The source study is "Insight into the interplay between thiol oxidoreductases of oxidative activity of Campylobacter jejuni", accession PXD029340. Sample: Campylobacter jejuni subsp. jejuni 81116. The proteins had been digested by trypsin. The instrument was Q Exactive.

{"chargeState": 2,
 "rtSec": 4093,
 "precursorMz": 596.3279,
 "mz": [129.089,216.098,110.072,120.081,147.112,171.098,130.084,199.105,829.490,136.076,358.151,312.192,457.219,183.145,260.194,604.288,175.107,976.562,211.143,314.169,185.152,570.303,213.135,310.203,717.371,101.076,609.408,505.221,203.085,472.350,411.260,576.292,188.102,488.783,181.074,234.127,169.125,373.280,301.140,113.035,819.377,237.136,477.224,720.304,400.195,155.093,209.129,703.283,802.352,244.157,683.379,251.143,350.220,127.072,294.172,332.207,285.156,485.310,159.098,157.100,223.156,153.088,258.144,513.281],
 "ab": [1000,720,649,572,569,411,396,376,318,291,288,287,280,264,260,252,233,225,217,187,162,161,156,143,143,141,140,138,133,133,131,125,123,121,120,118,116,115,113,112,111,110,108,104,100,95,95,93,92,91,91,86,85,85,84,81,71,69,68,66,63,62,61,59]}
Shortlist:
  TNFGYHVILK, 0.99
Elemental formula: C57H86N14O14
Cleavages seen: 7 of 9
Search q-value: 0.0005
From protein: Putative peptidyl-prolyl cis-trans isomerase Cbf2 (cbf2, Q0PAS1)
Residues: 217-226
Neutral mass: 1190.641 Da
Residues whose order the peaks leave open: T1-N2, G4-Y5
Fragment annotation: b2 at 216.098, imm H at 110.072, imm F at 120.081, y1 at 147.112, y1-NH3 at 130.084, y7 at 829.490, imm Y at 136.076, internal-GYH at 358.151, internal-GYHV at 457.219, y2 at 260.194, y8 at 976.562, y5 at 609.408, internal-FGYH at 505.221, y4 at 472.350, a2 at 188.102, y8++ at 488.783, y3 at 373.280, b7 at 819.377, internal-HV at 237.136, b6 at 720.304, internal-YHV at 400.195, b6-NH3 at 703.283, b7-NH3 at 802.352, internal-HVI at 350.220, internal-YHVI at 513.281